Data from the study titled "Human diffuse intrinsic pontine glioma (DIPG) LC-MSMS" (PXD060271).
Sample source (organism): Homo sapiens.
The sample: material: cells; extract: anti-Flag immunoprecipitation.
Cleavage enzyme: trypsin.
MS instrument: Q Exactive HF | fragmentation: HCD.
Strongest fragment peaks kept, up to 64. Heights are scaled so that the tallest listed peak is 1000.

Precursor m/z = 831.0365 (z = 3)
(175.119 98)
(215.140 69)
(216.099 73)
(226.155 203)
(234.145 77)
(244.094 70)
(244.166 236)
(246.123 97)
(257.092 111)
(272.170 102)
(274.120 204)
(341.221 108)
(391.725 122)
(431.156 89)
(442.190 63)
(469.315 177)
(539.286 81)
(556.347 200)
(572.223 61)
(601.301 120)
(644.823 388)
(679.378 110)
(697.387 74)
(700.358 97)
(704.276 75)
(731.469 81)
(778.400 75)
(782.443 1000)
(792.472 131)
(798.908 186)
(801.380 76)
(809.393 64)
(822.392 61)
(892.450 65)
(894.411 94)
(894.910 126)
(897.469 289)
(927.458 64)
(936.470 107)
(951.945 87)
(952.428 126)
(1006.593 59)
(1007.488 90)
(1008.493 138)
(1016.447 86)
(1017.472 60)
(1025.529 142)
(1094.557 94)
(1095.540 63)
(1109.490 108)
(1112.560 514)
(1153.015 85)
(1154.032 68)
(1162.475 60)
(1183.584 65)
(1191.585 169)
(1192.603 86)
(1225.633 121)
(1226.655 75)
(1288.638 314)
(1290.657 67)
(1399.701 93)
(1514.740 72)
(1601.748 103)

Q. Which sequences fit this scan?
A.
- WSWEDWSDC[Propionamide]LSQDPESPKPK: 0.90

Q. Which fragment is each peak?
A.
244.166	y(2)
469.315	y(4)
556.347	y(5)
782.443	y(7)
391.725	y(7)++
897.469	y(8)
1025.529	y(9)
1112.560	y(10)
1225.633	y(11)
1399.701	y(12)
700.358	y(12)++
1514.740	y(13)
1601.748	y(14)
801.380	y(14)++
894.411	y(15)++
951.945	y(16)++
1016.447	y(17)++
1109.490	y(18)++
1153.015	y(19)++
274.120	b(2)
704.276	b(5)
226.155	y(2)-H2O
1008.493	y(9)-NH3
1094.557	y(10)-H2O
1095.540	y(10)-NH3
442.190	b(3)-H2O
246.123	a(2)
216.099	int(SQ)
244.094	int(QD)
431.156	int(WED)
539.286	int(PESPK)
894.910	y(15)++ M+1

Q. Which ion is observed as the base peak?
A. The peak at m/z 782.443 is the ion y(7), which here means the last 7 residues (PESPKPK), charge 1+.

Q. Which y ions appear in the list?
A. y2, y4, y5, y7, y8, y9, y10, y11, y12, y13, y14, y15, y16, y17, y18 and y19.

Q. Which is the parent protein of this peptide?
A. Nuclear cap-binding protein subunit 1 (NCBP1, Q09161), residues 428 to 447.

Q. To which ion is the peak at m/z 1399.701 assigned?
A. The peak at m/z 1399.701 is assigned to y(12), which represents the last 12 residues (CLSQDPESPKPK), charge 1+.